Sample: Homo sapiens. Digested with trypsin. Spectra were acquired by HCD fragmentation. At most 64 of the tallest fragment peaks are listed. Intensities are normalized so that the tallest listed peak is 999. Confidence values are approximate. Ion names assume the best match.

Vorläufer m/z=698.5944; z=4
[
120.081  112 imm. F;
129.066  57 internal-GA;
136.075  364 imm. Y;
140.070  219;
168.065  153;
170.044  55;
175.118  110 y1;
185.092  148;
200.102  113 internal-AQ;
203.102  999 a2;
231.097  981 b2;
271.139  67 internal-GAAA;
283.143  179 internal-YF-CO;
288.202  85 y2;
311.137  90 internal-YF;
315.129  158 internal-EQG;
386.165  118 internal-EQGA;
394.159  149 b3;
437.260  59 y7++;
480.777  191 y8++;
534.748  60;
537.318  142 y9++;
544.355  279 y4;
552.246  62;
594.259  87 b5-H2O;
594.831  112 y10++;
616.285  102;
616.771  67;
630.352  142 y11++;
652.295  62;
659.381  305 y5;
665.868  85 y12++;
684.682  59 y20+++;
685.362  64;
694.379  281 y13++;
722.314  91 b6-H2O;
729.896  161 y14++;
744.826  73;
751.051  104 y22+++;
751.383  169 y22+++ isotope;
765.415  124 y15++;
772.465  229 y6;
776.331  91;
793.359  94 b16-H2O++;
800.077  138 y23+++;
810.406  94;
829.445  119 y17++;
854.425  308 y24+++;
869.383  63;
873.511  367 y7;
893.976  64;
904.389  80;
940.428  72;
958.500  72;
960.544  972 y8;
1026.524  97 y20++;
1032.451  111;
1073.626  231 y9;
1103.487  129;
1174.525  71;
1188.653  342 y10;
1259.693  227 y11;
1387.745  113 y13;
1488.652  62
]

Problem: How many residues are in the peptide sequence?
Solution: 26 amino acid residues.

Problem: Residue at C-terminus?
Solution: R (arginine).

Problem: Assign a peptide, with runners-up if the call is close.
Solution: TEYFAQHEQGAAAGAADISTLDQKLR - near certain

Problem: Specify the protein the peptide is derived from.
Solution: HAUS augmin-like complex subunit 7 (HAUS7, Q99871), residues 234 to 259.

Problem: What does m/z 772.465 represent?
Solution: The peak at m/z 772.465 is assigned to y6, which represents the last 6 residues (LDQKLR), charge 1+.

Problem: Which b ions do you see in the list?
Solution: b2 and b3.

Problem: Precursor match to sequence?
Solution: The theoretical value, m/z 698.5966, yields a relative error of -3.1 ppm.